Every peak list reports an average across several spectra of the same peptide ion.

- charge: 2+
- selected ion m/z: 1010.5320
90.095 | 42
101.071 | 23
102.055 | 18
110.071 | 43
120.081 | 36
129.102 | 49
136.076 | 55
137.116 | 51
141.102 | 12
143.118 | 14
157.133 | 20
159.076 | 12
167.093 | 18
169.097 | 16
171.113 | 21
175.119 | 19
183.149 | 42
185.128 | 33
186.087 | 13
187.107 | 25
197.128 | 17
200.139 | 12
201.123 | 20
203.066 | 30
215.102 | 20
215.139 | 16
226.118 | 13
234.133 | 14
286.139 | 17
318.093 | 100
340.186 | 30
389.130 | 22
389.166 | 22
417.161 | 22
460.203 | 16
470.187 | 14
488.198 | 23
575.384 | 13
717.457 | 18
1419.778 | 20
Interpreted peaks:
575.384 → y5
717.457 → y7 +AA
1419.778 → y13
203.066 → b2 +SD
318.093 → b3 +D
417.161 → b4 +V
488.198 → b5 +A
137.116 → y1-H2O
470.187 → b5-H2O
389.166 → a4
460.203 → a5
286.139 → int DVA
340.186 → int PLE
102.055 → imm. E
120.081 → imm. F
Rank 1: SDDVALPLEFTDAAANK[+8.0142]VK[+8.0142] (90%)
Modified residues: a heavy SILAC label on K17 and a heavy SILAC label on K19 | Taxon: Escherichia coli

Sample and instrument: The material is from Escherichia coli. Fragmented by HCD.